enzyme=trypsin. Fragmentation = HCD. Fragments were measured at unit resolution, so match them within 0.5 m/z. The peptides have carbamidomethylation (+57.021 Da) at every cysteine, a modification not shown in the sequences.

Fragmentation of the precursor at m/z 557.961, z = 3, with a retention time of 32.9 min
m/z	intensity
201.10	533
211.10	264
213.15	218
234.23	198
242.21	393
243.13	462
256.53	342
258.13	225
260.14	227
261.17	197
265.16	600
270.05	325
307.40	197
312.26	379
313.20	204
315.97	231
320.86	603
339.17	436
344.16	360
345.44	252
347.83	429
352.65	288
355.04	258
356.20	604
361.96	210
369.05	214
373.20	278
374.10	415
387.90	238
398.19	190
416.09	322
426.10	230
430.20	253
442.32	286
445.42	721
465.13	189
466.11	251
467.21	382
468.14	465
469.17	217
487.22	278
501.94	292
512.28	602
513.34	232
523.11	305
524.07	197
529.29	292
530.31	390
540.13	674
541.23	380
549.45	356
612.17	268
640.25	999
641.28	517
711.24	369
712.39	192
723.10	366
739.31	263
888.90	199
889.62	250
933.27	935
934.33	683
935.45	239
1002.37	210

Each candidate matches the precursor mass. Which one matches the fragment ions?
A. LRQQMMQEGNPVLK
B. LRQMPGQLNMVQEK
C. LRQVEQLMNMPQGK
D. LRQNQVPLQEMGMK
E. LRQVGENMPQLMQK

D; LRQNQVPLQEMGMK. Match counts for b and y ions: 5 for A, 6 for B, 4 for C, 12 for D and 6 for E.

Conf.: firm, 98%
Labelled peaks: a2 242.21 | b4 2+ 256.53 | b2 270.05 | b5 2+ 320.86 | b3 398.19 | y4 466.11 | y8 2+ 467.21 | b4 512.28 | b4 isotope 513.34 | b5 640.25 | b5 isotope 641.28 | y6 723.10 | b6 739.31 | y8 933.27 | y8 isotope 934.33